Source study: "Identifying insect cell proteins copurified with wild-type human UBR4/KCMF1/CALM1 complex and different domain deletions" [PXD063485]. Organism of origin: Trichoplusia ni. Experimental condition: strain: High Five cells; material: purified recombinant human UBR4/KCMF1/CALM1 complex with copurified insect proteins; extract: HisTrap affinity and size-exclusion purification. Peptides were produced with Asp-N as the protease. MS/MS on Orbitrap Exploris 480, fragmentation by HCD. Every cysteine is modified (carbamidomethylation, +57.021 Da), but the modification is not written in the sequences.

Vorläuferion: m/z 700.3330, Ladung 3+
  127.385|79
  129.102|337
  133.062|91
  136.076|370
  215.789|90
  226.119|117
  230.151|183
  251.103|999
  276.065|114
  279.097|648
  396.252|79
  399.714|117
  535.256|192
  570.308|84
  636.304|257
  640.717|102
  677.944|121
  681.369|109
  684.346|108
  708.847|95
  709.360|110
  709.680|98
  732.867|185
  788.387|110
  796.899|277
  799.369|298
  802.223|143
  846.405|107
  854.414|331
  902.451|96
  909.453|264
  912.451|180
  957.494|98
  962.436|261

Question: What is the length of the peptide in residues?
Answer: The peptide has 17 residues.

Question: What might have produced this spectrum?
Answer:
1. DYIDQGRNPQLYTKDCI	99%

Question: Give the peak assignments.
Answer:
535.256,y4
636.304,y5
799.369,y6
912.451,y7
732.867,y12^2
796.899,y13^2
854.414,y14^2
279.097,b2
962.436,b8
788.387,y13-NH3^2
251.103,a2
226.119,int(PQ)
230.151,int(TK)
276.065,int(DC)
136.076,immonium Y

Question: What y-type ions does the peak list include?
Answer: y4, y5, y6, y7, y12, y13 and y14.

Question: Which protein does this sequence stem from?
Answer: Mediator of RNA polymerase II transcription subunit 10 (LOC113497474, A0A7E5VWX4), residues 69 to 85.

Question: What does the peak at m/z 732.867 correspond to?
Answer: The identity of the m/z 732.867 peak is y12^2: the last 12 residues (GRNPQLYTKDCI), charge 2+.